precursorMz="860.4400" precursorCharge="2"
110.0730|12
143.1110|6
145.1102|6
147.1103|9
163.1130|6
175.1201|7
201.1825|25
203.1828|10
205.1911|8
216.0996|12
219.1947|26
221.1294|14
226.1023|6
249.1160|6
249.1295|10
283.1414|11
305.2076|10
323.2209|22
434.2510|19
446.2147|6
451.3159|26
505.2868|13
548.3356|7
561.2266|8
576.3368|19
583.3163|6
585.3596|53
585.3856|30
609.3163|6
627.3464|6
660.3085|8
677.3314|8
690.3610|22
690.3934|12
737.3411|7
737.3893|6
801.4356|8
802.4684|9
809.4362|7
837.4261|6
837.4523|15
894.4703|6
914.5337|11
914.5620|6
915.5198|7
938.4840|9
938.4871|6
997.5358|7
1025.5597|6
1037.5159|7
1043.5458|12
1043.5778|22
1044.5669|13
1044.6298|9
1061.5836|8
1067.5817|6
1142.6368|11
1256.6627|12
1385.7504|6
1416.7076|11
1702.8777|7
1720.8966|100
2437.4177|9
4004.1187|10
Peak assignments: y1 +R (175.1201), y5 (585.3596), y7 +TD (801.4356), y8 +L (914.5337), y9 +E (1043.5778), y10 +V (1142.6368), y11 +N (1256.6627), b2 +TF (249.1295), b6 (677.3314), y9-H2O (1025.5597), b4-H2O (446.2147), b5-NH3 (561.2266), b6-NH3 (660.3085), a2 (221.1294), y9 M+1 (1044.5669)
Proposed sequence: TFSQNVELTDPIISR (prob. 99%)
PTMs: none
Elemental formula: C75H122N20O26
Calculated mass: 1718.8839 Da
Precursor error: -10.7 ppm
Intensity explained: 24%
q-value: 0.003

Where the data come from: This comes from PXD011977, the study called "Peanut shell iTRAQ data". Derived from Arachis hypogaea. The sample: run type: fraction series; material: shell; extract: high-pH reversed-phase peptide fraction; itraq channels: mixed treatment conditions. The protease used was trypsin. Spectrometer: TripleTOF 5600.